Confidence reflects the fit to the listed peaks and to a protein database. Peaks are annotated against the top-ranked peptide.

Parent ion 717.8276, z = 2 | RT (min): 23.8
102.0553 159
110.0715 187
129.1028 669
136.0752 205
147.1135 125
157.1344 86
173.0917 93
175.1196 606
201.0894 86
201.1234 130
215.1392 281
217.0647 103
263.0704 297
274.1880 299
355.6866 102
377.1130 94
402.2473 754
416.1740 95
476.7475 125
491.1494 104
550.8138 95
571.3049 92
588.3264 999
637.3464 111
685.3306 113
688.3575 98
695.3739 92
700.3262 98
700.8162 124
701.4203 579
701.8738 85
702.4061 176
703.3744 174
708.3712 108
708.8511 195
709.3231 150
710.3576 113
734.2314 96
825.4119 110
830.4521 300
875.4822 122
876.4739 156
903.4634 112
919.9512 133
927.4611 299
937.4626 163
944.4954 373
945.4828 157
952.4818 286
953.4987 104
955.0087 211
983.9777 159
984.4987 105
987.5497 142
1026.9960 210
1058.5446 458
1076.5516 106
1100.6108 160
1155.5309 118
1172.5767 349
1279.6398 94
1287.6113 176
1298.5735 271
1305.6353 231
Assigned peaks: y1+ +R (175.1196), y2+ +V (274.1880), y3+ +Q (402.2473), y4+ +W (588.3264), y6+ +EL (830.4521), y7+ +N (944.4954), y8+ +N (1058.5446), y9+ +N (1172.5767), y10+ +D (1287.6113), b2+ +M(+15.99)D (263.0704), b3+ +N (377.1130), y4-NH3+ (571.3049), y7-NH3+ (927.4611), Imm-E (102.0553)
Candidate peptides:
1. M(+15.99)DNNNELWQVR (secure, 99%)
Modifications: oxidation on M1; Molecular formula: C59H91N19O21S; Monoisotopic mass: 1433.6358 Da; Error: +3.4 ppm; Cleavages seen: 9 of 10; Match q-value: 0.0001; Protein match: Lysine--tRNA ligase (lysS, A0A8S0W1U6); Protein positions: 1-11; Protein's organism: Acididesulfobacillus acetoxydans; Neutral mass: 1433.641 Da

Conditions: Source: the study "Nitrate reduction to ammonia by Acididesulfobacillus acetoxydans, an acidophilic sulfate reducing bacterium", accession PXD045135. Species of origin: Acididesulfobacillus acetoxydans. Acididesulfobacillus acetoxydans, an acidophilic sulfate reducer, was grown with nitrate or sulfate as electron acceptor to find enzymes of dissimilatory nitrate reduction to ammonium. Comparative proteomics of four biological replicates per condition was performed. Conditions of this sample: strain: DSM 29876; material: cells; medium: anoxic basal medium with glycerol and yeast extract; time: mid-exponential phase; treatment: sulfate as electron acceptor (20 mM sulfate). Protease for the digest: trypsin. Acquisition details: instrument Orbitrap Exploris 480, fragmentation HCD.